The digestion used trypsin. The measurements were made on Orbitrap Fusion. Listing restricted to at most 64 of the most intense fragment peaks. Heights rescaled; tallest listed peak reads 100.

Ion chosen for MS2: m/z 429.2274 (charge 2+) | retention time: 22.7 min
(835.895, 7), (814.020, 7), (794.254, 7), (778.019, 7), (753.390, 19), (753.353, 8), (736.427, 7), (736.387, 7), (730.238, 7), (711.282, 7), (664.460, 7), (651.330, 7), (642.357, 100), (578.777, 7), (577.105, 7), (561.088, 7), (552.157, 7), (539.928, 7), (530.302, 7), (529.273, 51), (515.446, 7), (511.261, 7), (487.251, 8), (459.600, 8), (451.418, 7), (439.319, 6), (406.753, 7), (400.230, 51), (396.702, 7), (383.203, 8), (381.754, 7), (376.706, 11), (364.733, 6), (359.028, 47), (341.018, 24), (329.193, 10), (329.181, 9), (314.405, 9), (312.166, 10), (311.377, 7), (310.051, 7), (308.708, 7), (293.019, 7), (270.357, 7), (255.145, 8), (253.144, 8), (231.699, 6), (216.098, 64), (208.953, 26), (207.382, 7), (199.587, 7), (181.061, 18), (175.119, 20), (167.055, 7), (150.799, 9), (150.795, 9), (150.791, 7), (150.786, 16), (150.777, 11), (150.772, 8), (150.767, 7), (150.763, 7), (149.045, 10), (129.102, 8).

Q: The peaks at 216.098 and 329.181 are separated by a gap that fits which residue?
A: Between the peaks lies a gap of 113.083, matching leucine or isoleucine (L/I), for which the residue mass is 113.084.

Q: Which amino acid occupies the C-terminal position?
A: R = arginine.

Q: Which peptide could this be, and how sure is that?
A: SQLEAGPR
Confidence: 99%
Alternative assignments: none

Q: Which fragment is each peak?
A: y1 = 175.119 | b2 = 216.098 | y2-NH3 = 255.145 | y3-NH3 = 312.166 | b3 = 329.181 | y3 = 329.193 | y7-H2O^2 = 376.706 | y4-NH3 = 383.203 | y4 = 400.230 | y5-H2O = 511.261 | y5 = 529.273 | y6 = 642.357 | y7-NH3 = 753.390